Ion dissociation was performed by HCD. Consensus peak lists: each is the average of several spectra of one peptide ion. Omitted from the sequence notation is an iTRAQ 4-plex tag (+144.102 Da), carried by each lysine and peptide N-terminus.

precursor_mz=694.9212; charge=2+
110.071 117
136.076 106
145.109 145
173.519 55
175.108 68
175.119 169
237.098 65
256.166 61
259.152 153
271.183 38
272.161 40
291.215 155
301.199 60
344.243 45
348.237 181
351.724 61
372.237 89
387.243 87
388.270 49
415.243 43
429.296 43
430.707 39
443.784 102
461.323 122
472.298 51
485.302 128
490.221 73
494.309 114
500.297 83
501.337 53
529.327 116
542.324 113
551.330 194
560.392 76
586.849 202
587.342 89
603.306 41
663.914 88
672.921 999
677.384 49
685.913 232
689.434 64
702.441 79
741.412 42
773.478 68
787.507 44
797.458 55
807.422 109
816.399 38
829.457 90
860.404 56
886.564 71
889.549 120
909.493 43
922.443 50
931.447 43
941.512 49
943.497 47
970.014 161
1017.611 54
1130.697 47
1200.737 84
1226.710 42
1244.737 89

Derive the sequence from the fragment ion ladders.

Given a precursor m/z of 694.9212 and a charge of 2+, the neutral mass equals 1387.828 Da.

y ladder from the C-terminus, baseline water + proton = 19.018:
y1 291.215: +272.197 = K(+144.10)
y2 348.237: +57.022 = G
y3 461.323: +113.086 = L/I
y4 560.392: +99.069 = V
y5 689.434: +129.042 = E
y7 889.549: +200.115 = a gap consistent with L/I + S, or T + V
y8 1017.611: +128.062 = Q
y9 1130.697: +113.086 = L/I
What remains between the final y ion and the whole peptide (MH+)? 258.14 = N with the terminal +144.10

From the N-terminus, the b series, with one proton (1.007) as its origin:
b1 259.152: +258.145 = N with the terminal +144.10
b2 372.237: +113.085 = L/I
b3 500.297: +128.060 = Q
b? 829.457: +329.160 = an open gap

Sequence with mass gaps: NLQ[gap 200.115]EVLGK. Each L may be isoleucine.

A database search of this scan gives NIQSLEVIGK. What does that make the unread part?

200.115 Da is SL, whose residues add up to 200.116.
Whole peptide: calculated 1387.828 Da, measured 1387.828.

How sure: confident, 99%
Peak assignments: whole tag 145.109, b1 259.152, y1 291.215, a2 344.243, y2 348.237, b2 372.237, y3 461.323, a3 472.298, b3 500.297, y4 560.392, parent-H2O(2+) 685.913, y5 689.434, b6 829.457, y7 889.549, y8 1017.611, y9 1130.697